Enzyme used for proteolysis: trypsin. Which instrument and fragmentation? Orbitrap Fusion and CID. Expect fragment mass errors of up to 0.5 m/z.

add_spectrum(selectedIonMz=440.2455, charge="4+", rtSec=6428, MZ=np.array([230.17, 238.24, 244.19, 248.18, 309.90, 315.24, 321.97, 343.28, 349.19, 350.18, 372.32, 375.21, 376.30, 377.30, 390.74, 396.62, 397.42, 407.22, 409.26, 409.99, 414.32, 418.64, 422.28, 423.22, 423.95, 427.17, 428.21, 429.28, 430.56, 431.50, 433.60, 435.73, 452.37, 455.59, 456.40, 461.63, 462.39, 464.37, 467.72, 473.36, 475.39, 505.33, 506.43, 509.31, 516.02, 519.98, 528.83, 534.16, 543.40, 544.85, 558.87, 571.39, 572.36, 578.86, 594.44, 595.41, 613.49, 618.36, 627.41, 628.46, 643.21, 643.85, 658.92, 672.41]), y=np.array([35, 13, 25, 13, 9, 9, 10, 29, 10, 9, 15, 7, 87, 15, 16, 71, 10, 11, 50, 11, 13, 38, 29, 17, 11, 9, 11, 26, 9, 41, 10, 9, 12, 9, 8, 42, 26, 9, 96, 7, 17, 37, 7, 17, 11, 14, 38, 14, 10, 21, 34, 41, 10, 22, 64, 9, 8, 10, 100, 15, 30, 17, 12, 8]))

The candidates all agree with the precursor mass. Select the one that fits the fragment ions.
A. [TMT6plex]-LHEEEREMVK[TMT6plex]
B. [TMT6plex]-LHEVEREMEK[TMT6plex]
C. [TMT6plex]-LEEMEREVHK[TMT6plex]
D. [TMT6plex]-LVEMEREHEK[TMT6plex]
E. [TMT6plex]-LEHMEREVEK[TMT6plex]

D
Number of matched b and y ions: 7 for A, 8 for B, 8 for C, 15 for D and 9 for E.

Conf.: secure
Ions assigned: 627.41 (b8^2+), 376.30 (y1), 396.62 (y7^3+), 594.44 (y7^2+), 571.39 (b3), 418.64 (b8^3+), 528.83 (y6^2+), 505.33 (y2), 558.87 (b7^2+), 343.28 (b1), 377.30 (y1 iso1), 414.32 (a2), 658.92 (y8^2+), 543.40 (a3), 572.36 (b3 iso1), 315.24 (a1), 464.37 (y5^2+), 506.43 (y2 iso1)